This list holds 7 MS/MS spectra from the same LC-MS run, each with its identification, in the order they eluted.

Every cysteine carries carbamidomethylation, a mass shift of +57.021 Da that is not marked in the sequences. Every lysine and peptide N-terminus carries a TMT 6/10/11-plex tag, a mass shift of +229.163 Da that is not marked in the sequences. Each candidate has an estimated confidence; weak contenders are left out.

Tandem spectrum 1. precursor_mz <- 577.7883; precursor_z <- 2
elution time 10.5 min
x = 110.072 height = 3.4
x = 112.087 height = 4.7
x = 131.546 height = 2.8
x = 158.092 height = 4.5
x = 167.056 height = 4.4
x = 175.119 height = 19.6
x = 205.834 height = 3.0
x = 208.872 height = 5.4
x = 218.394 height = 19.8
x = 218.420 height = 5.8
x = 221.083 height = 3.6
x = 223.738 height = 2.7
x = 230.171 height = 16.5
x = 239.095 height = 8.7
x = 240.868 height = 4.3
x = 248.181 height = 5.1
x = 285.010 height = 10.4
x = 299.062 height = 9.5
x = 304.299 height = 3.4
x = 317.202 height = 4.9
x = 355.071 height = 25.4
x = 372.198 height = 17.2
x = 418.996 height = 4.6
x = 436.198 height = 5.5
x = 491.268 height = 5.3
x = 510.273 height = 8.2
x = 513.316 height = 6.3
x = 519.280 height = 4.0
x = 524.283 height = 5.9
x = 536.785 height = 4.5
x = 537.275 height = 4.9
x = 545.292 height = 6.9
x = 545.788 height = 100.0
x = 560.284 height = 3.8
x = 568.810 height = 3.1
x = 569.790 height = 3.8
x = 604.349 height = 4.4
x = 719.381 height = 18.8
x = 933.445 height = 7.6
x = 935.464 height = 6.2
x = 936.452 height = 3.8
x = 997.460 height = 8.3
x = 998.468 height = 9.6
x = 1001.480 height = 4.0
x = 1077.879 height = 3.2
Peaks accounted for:
- 112.09: imm R-NH3
- 158.09: y1-NH3
- 175.12: y1
- 230.17: intact tag
- 317.20: b1
- 372.20: y3-CH4SO
- 436.20: y3
- 491.27: b3
- 545.79: precursor-CH4SO²⁺
- 604.35: b4
- 719.38: b5
Best hit: SSSLDM(ox)NR (99%)
Intensity explained: 48%
Bonds covered: 5 of 7

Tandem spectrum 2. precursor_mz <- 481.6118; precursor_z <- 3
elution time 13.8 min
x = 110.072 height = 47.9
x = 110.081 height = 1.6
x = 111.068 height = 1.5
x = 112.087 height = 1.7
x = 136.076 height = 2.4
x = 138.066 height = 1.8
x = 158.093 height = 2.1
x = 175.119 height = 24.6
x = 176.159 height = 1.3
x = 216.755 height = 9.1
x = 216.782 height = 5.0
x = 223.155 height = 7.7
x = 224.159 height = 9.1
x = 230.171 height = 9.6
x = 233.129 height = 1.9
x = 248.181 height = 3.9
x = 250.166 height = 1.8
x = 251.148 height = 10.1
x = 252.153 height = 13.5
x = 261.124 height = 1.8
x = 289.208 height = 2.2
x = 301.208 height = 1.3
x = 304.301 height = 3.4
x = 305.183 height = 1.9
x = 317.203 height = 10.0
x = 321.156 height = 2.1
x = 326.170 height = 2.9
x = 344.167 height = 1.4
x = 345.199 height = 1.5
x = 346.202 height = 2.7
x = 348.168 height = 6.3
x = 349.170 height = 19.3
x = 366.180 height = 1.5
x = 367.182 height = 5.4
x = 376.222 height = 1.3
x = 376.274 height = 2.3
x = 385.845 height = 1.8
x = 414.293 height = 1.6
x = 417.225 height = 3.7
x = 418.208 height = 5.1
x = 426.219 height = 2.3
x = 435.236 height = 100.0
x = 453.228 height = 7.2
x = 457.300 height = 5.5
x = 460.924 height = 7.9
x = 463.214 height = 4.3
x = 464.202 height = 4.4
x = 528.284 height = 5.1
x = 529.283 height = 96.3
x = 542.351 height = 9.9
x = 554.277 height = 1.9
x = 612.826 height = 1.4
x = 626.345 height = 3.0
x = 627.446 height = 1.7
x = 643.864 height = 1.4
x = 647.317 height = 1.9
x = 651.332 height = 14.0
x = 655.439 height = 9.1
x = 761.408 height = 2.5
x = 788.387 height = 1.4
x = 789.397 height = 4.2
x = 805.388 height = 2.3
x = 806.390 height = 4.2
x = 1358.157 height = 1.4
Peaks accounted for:
- 110.07: imm H
- 112.09: imm R-NH3
- 158.09: y1-NH3
- 175.12: y1
- 230.17: intact tag
- 301.21: b1
- 326.17: y5²⁺
- 414.29: b2
- 426.22: y3
- 542.35: b3
- 554.28: y4
- 626.35: b9-NH3²⁺
- 651.33: y5
- 655.44: b4
- 788.39: y6
Best hit: ALQLHPQHNR (99%)
Intensity explained: 25%
Bonds covered: 8 of 9

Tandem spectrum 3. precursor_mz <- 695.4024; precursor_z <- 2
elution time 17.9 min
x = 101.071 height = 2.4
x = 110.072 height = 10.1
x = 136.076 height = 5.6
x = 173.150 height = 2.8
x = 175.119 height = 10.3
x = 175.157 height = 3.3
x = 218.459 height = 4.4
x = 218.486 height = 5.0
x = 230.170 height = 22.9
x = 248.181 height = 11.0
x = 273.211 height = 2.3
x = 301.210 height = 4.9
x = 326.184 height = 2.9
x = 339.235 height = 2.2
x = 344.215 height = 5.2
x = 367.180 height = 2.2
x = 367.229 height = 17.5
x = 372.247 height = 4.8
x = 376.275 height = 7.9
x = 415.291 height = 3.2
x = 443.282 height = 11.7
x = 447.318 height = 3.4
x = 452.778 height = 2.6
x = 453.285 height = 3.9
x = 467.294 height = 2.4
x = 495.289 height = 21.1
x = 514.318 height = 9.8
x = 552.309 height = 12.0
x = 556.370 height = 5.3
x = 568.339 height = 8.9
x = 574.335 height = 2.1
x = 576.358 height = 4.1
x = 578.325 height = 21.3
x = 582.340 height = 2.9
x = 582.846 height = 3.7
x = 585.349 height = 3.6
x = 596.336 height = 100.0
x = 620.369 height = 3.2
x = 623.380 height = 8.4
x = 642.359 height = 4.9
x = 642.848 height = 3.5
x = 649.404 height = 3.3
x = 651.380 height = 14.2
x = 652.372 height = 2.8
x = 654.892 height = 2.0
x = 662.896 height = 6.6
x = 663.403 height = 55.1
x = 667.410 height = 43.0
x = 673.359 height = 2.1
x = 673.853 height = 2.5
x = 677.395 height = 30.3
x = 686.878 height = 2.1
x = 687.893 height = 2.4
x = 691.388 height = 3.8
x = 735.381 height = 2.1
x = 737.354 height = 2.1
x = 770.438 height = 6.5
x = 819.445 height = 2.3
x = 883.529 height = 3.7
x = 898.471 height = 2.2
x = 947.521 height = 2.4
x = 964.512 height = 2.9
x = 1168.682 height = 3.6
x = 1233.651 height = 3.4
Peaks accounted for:
- 101.07: imm Q
- 230.17: intact tag
- 344.22: b1
- 376.28: y1
- 415.29: a2
- 443.28: b2
- 514.32: b3
- 556.37: y3-CH4SO
- 568.34: b4-NH3
- 585.35: b4
- 620.37: y3
- 663.40: precursor-CH4SO²⁺
- 686.88: precursor-NH3²⁺
- 770.44: b6
- 947.52: y7
Best hit: NVAAGQPM(ox)K (90%)
Intensity explained: 26%
Bonds covered: 6 of 8

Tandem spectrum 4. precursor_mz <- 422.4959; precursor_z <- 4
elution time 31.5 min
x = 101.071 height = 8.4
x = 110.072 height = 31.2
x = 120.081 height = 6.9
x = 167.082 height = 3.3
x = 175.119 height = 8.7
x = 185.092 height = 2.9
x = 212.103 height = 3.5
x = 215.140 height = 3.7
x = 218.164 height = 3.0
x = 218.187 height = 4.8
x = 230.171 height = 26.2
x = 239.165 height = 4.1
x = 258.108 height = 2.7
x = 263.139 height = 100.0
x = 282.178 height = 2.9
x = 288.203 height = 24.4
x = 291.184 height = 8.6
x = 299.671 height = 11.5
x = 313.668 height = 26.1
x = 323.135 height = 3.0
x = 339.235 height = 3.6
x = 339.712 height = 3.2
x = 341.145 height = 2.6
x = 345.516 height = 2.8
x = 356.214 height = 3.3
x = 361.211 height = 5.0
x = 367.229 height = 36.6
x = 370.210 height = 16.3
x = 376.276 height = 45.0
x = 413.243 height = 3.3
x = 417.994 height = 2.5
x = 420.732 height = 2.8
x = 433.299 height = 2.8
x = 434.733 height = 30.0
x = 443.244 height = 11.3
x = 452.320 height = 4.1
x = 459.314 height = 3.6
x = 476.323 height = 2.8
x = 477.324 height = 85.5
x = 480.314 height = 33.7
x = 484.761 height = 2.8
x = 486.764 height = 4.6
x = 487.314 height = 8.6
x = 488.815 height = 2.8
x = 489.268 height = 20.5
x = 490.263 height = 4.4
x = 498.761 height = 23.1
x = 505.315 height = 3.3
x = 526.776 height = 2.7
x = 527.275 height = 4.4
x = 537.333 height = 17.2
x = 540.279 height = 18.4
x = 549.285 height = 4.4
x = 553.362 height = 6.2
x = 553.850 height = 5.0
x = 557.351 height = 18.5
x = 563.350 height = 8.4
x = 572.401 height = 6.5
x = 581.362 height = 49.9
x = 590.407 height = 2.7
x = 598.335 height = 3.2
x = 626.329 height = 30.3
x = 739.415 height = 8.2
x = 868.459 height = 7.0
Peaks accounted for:
- 101.07: imm Q
- 110.07: imm H
- 215.14: internal TL
- 230.17: intact tag
- 239.17: y2²⁺
- 258.11: internal EQ
- 313.67: b3²⁺
- 361.21: b1
- 370.21: b4²⁺
- 376.28: y1
- 417.99: precursor-H2O⁴⁺
- 434.73: b5²⁺
- 459.31: y2-H2O
- 477.32: y2
- 489.27: b2
- 498.76: b6²⁺
- 540.28: b7-H2O²⁺
- 549.29: b7²⁺
- 572.40: y3-H2O
- 590.41: y3
- 598.34: a3
- 626.33: b3
- 739.42: b4
- 868.46: b5
Best hit: MQHLEQTLTK (99%)
Intensity explained: 49%
Bonds covered: 9 of 9

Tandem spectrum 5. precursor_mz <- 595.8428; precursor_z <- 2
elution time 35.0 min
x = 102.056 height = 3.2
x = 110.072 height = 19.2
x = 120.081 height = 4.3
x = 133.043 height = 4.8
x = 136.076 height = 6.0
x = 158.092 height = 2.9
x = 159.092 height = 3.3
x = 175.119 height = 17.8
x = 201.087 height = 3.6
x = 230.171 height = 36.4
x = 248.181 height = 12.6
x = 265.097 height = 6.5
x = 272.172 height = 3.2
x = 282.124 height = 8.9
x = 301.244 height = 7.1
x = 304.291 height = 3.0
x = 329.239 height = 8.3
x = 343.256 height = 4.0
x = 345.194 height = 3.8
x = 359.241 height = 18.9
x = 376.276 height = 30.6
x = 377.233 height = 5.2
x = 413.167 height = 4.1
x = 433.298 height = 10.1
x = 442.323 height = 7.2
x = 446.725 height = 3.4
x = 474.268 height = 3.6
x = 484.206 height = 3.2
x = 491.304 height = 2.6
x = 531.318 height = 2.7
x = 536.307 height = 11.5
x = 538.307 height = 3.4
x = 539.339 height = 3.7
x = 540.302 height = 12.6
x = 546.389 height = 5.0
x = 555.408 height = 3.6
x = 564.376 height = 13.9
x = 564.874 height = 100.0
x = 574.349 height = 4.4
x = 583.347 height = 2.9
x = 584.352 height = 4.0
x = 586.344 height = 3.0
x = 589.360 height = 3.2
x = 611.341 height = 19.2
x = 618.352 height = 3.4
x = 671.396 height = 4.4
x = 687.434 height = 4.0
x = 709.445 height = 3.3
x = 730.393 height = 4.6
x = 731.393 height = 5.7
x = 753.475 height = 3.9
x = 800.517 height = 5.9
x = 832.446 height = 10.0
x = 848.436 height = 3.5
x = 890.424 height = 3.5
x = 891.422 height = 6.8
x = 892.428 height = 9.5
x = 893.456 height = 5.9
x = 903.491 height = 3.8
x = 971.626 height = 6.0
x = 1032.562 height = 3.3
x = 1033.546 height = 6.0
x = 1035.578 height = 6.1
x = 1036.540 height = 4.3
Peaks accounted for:
- 158.09: y1-NH3
- 175.12: y1
- 230.17: intact tag
- 343.26: b1
- 359.24: y3
- 586.34: b3
- 832.45: b5
- 848.44: y7
- 903.49: b6
Best hit: IQDM(ox)VAIR (90%)
Intensity explained: 18%
Bonds covered: 5 of 7

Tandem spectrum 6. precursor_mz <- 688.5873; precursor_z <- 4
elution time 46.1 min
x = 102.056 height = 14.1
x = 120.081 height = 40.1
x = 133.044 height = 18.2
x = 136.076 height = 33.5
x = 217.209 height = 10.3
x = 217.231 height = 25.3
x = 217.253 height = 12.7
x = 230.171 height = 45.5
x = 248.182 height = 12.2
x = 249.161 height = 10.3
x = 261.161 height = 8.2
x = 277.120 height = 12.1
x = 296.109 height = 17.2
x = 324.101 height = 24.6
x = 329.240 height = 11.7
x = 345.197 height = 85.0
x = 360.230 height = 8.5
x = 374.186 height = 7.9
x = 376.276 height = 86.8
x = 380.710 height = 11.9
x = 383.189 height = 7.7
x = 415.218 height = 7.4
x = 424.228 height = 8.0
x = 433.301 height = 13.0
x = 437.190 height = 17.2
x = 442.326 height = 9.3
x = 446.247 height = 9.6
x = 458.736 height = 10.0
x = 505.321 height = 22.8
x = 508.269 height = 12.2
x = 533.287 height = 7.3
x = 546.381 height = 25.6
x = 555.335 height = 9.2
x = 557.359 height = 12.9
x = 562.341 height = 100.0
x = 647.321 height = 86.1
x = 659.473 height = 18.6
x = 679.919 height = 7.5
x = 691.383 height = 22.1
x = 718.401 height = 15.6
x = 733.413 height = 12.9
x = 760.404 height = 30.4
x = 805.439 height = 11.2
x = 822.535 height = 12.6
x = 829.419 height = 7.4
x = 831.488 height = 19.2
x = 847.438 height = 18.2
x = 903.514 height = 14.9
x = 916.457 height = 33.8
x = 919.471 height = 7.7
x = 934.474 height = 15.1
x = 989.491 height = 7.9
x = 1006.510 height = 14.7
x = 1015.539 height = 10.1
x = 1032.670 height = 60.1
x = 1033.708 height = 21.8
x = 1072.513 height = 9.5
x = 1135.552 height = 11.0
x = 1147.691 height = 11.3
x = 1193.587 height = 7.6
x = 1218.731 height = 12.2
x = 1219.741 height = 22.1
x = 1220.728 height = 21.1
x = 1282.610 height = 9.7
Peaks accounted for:
- 102.06: imm E
- 120.08: imm F
- 133.04: imm C(cam)
- 136.08: imm Y
- 230.17: intact tag
- 261.16: internal IF
- 277.12: internal FE
- 296.11: internal CY-CO
- 324.10: internal CY
- 376.28: y1
- 424.23: internal YIF
- 437.19: internal CYI
- 446.25: b2
- 505.32: y2
- 533.29: b3
- 562.34: y3
- 647.32: b4
- 691.38: y4
- 760.40: b5
- 805.44: y5
- 829.42: b6-H2O
- 847.44: b6
- 916.46: b7-H2O
- 919.47: y6
- 934.47: b7
- 989.49: y7-NH3
- 1006.51: y7
- 1015.54: b8-H2O
- 1135.55: y8
- 1193.59: b9
- 1282.61: y9
Best hit: SESNLSSVCYIFESNNEGEK (99%)
Intensity explained: 57%
Bonds covered: 16 of 19
Protein's organism: Rattus norvegicus

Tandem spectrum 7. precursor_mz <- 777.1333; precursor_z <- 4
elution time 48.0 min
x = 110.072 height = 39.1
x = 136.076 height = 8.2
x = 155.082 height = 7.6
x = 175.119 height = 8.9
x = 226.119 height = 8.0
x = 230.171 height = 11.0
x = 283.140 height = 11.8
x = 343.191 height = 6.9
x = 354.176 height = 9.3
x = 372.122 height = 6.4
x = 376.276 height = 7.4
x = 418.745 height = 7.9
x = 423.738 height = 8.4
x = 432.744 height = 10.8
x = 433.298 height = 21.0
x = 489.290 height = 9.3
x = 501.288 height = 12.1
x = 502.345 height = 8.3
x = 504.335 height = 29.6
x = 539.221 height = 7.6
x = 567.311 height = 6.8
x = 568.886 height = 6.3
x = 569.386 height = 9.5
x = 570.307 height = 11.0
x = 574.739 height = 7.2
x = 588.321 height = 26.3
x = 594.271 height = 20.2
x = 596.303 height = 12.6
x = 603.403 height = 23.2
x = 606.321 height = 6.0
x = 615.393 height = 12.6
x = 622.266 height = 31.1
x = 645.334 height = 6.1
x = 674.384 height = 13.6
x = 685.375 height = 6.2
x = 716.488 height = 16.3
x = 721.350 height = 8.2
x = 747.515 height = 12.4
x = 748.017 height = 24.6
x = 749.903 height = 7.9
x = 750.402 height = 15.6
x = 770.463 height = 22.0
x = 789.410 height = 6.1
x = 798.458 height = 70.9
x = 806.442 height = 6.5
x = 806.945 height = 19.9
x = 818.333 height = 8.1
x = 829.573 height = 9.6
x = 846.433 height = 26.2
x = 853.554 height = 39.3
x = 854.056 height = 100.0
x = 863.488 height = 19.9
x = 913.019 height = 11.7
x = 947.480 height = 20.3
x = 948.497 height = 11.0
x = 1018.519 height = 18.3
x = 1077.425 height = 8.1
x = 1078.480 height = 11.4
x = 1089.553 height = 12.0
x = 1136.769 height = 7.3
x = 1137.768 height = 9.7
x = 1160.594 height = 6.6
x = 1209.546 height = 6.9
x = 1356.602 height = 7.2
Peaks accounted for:
- 136.08: imm Y
- 175.12: y1
- 226.12: internal PGA
- 230.17: intact tag
- 283.14: internal PGAG
- 354.18: internal PGAGA
- 501.29: b3
- 570.31: b4-H2O
- 588.32: b4
- 674.38: y6
- 685.38: b5
- 770.46: a6
- 789.41: y7
- 798.46: b6
- 846.43: y8
- 947.48: y9
- 1018.52: y10
- 1089.55: y11
- 1160.59: y12
Best hit: VGDSPIPGAGAYADDMAGAAAATGDGDTLLR (90%)
Intensity explained: 31%
Bonds covered: 12 of 30
Protein's organism: Rattus norvegicus

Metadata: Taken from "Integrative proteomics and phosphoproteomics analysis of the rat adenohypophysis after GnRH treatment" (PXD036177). The sample was taken from Rattus norvegicus. Sample details: material: adenohypophysis; multiplexed conditions: negative control and GnRH (gonadorelin) treated. Proteins were cut into peptides with trypsin. For these measurements the instrument was Q Exactive HF and fragmentation was done by HCD.